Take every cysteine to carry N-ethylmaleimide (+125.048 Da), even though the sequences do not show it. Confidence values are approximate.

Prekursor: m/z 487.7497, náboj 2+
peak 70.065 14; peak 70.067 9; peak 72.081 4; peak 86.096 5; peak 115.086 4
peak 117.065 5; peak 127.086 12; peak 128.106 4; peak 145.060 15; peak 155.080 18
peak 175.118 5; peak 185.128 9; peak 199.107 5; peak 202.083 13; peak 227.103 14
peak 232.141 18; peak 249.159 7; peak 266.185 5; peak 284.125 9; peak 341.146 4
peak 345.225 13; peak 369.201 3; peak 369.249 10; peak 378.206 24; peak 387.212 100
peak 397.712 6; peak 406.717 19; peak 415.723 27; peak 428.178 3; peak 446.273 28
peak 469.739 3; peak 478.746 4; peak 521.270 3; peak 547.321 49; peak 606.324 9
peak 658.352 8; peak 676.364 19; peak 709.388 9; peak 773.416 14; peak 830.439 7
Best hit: SGGPETTLGR - 99%
Modified residues: none; Bond coverage: 8 of 9; Protein match: Glucosidase 2 subunit beta (GCS2beta, Q9VJD1); Position in protein: 460-469; Neutral mass: 973.485 Da
Ions assigned: 70.07 = imm P, 86.10 = imm L/I, 117.07 = a2, 127.09 = int. GP-CO, 145.06 = b2, 155.08 = int. GP, 175.12 = y1, 199.11 = int. PE-CO, 202.08 = b3, 227.10 = int. PE, 232.14 = y2, 284.13 = int. GPE, 341.15 = int. GGPE, 345.23 = y3, 378.21 = y7-H2O²⁺, 387.21 = y7²⁺, 406.72 = y8-H2O²⁺, 415.72 = y8²⁺, 428.18 = b5, 446.27 = y4, 478.75 = precursor-H2O²⁺, 547.32 = y5, 658.35 = y6-H2O, 676.36 = y6, 773.42 = y7, 830.44 = y8

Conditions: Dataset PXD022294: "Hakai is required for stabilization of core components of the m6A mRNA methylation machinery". Source organism: Drosophila melanogaster. The sample: strain: S2R+; material: cells; silac mix: Hakai knockdown (heavy) vs lacZ control knockdown (light), forward. Digest: trypsin. Recorded with HCD fragmentation (instrument: Q Exactive Plus).